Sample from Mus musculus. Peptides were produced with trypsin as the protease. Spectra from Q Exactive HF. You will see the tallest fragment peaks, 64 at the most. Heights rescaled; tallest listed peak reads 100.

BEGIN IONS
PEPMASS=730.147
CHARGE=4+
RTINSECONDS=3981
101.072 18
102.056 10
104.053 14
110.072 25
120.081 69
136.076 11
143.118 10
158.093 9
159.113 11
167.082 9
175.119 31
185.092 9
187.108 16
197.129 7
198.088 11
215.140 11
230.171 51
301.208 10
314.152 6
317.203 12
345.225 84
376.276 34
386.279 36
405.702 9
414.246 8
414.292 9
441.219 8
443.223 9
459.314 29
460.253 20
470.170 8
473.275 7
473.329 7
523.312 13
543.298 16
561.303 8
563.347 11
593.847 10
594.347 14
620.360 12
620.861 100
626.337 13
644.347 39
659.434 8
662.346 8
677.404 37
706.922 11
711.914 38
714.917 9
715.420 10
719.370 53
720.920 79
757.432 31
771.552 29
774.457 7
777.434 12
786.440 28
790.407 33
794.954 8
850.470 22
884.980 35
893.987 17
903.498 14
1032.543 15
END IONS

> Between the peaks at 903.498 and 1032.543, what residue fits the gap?
Spacing 129.045 -> glutamate (E), residue mass 129.043.

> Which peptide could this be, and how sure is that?
[TMT6plex]-ALK[TMT6plex]PPC[Carbamidomethyl]DLSMQSVEIAGTTDGIR (99%)

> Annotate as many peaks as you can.
m/z 175.119: y1
m/z 345.225: y3
m/z 460.253: y4
m/z 561.303: y5
m/z 662.346: y6
m/z 719.370: y7
m/z 790.407: y8
m/z 903.498: y9
m/z 1032.543: y10
m/z 301.208: b1
m/z 414.292: b2
m/z 771.552: b3
m/z 386.279: b3(2+)
m/z 563.347: b6(2+)
m/z 620.861: b7(2+)
m/z 677.404: b8(2+)
m/z 720.920: b9(2+)
m/z 786.440: b10(2+)
m/z 850.470: b11(2+)
m/z 893.987: b12(2+)
m/z 158.093: y1-NH3
m/z 443.223: y4-NH3
m/z 711.914: b9-H2O(2+)
m/z 777.434: b10-H2O(2+)
m/z 884.980: b12-H2O(2+)
m/z 159.113: internal SV-CO
m/z 187.108: internal SV
m/z 470.170: internal PPC[Carbamidomethyl]D
m/z 101.072: immonium Q
m/z 102.056: immonium E
m/z 104.053: immonium M
m/z 230.171: tag ion

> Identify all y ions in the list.
y1, y3, y4, y5, y6, y7, y8, y9 and y10.